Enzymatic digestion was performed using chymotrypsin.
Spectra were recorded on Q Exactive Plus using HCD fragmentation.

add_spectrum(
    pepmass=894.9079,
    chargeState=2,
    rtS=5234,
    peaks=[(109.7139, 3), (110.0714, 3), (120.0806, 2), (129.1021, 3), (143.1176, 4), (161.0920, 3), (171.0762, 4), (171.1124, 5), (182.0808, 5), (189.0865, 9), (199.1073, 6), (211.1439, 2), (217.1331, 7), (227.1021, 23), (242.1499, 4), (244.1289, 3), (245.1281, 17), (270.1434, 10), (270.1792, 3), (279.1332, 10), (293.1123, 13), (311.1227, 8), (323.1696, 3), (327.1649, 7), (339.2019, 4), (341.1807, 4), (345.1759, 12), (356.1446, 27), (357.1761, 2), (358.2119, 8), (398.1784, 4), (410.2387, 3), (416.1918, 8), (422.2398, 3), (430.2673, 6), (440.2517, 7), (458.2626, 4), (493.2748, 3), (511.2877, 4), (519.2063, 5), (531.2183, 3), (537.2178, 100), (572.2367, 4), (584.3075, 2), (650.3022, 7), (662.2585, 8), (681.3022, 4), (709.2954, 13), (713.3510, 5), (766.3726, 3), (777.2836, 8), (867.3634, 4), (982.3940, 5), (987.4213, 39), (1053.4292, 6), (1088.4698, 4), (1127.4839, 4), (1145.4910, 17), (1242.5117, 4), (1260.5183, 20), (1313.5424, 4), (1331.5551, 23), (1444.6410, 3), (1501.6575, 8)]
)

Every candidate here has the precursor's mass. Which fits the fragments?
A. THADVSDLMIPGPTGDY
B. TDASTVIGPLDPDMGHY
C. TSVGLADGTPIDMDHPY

C, sequence TSVGLADGTPIDMDHPY.

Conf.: 0.99
Identified fragments: 110.0714 is Imm-H | 143.1176 is internal GL-28 | 161.0920 is a2 | 171.0762 is b2-18 | 171.1124 is internal GL | 182.0808 is y1 | 189.0865 is b2 | 199.1073 is internal TP | 211.1439 is internal PI | 242.1499 is internal GLA | 244.1289 is internal SVG | 270.1434 is b3-18 | 270.1792 is internal VGL | 279.1332 is y2 | 327.1649 is b4-18 | 345.1759 is b4 | 357.1761 is internal GLAD | 398.1784 is y3-18 | 416.1918 is y3 | 430.2673 is a5 | 440.2517 is b5-18 | 458.2626 is b5 | 511.2877 is b6-18 | 531.2183 is y4 | 572.2367 is internal PIDMD | 662.2585 is y5 | 709.2954 is internal PIDMDH | 777.2836 is y6 | 987.4213 is y8 | 1088.4698 is y9 | 1127.4839 is y10-18 | 1145.4910 is y10 | 1242.5117 is y11-18 | 1260.5183 is y11 | 1313.5424 is y12-18 | 1331.5551 is y12 | 1444.6410 is y13 | 1501.6575 is y14